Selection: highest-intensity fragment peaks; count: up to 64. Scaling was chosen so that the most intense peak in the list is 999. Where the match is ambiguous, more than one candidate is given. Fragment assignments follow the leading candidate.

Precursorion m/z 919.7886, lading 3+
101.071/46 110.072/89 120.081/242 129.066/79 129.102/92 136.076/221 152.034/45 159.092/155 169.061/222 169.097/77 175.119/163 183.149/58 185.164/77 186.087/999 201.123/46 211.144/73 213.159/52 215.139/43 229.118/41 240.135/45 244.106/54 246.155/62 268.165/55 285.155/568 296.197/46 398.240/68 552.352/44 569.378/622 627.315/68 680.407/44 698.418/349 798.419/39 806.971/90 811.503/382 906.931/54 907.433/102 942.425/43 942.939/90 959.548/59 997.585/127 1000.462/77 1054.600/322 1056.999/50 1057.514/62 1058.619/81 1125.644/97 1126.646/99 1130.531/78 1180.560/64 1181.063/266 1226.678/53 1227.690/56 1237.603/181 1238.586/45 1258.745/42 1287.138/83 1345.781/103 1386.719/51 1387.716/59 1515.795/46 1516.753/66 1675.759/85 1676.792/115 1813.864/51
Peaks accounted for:
y1 +R: 175.119
y2 +A: 246.155
y5 +PLL: 569.378
y6 +E: 698.418
y7 +L: 811.503
y8 +W: 997.585
y9 +G: 1054.600
y10 +A: 1125.644
y11 +T: 1226.678
y12 +C(cam): 1386.719
y15++ +HC(cam)E: 906.931
y20++: 1180.560
b2 +GQ: 186.087
b3 +V: 285.155
b4 +I: 398.240
y5-NH3: 552.352
y6-H2O: 680.407
b2-NH3: 169.061
int AG: 129.066
int PL-CO: 183.149
int VI-CO: 185.164
int LD-CO: 201.123
int PL: 211.144
int VI: 213.159
int IT: 215.139
int LD: 229.118
int GW: 244.106
imm Q: 101.071
imm H: 110.072
imm F: 120.081
imm W: 159.092
y15++ iso1: 907.433
y10 iso1: 1126.646
y11 iso1: 1227.690
y12 iso1: 1387.716
First choice: GQVITFLDAHC(cam)EC(cam)TAGWLEPLLAR
Match confidence: confident, 99%
Mods: carbamidomethylation on C11 and carbamidomethylation on C13
Formula: C122H189N33O36S2
Explained intensity: 70%
Bonds covered: 14 of 23
Protein's organism: Mus musculus

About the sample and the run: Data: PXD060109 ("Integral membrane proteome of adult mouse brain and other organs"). Species: Mus musculus. Sample details: genotype: wild type; material: intestine; extract: integral membrane fraction (carbonate-extracted); time: adult. Cleaved with trypsin.